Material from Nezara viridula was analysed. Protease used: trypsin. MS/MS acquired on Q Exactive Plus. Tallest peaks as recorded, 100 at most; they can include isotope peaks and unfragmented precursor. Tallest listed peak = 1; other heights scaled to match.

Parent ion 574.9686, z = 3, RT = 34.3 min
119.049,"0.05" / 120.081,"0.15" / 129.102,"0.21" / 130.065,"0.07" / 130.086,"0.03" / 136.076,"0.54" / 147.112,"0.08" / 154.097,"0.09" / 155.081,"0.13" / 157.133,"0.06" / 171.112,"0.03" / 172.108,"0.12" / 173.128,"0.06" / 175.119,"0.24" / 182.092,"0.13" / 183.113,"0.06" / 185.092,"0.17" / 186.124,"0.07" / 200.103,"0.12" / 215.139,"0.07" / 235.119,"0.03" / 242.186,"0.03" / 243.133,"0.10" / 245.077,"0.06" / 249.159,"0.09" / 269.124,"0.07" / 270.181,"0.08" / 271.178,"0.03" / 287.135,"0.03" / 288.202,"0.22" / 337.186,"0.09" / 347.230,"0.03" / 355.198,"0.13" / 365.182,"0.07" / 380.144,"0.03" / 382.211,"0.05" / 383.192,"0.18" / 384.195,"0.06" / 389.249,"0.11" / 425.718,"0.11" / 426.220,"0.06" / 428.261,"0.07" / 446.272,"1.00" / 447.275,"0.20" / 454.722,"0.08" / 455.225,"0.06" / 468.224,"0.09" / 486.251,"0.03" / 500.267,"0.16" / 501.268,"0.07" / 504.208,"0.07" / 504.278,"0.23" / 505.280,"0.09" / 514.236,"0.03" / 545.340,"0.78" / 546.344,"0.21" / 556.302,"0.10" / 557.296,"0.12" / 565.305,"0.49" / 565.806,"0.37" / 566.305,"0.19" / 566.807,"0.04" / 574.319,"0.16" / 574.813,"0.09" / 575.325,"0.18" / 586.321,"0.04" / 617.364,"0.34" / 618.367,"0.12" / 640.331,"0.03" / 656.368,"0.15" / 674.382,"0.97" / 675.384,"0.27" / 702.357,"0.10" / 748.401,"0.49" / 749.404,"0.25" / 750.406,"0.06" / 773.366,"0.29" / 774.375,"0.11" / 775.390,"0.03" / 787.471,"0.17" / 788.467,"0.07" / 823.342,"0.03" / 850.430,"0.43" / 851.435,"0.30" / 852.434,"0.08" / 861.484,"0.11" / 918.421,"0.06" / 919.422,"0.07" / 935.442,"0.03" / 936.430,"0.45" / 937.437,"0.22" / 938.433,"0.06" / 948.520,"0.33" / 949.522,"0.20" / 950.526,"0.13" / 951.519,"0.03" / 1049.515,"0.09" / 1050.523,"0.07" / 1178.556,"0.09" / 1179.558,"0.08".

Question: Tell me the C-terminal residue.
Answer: It is arginine (R).

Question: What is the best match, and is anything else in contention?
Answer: LKDEATDYLEVGTLR 98%

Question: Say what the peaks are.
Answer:
mz,ion
136.076,Y immonium
175.119,y_1
186.124,y_3-H2O^2+
215.139,internal-TL
235.119,b_4-NH3^2+
242.186,b_2
243.133,internal-LE
245.077,internal-DE
271.178,y_2-NH3
288.202,y_2
380.144,internal-TDY
389.249,y_3
428.261,y_4-H2O
446.272,y_4
447.275,y_4 isotope
486.251,b_4
545.340,y_5
546.344,y_5 isotope
557.296,b_5
640.331,b_6-H2O
656.368,y_6-H2O
674.382,y_6
675.384,y_6 isotope
773.366,b_7
774.375,b_7 isotope
787.471,y_7
788.467,y_7 isotope
918.421,b_8-H2O
919.422,b_8-H2O isotope
936.430,b_8
937.437,b_8 isotope
938.433,b_8 2nd isotope
1049.515,b_9
1050.523,b_9 isotope
1178.556,b_10
1179.558,b_10 isotope

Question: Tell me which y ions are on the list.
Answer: y1, y2, y3, y4, y5, y6 and y7.

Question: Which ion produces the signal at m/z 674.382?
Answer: m/z 674.382 is labelled y_6, which refers to the last 6 residues (EVGTLR), charge 1+.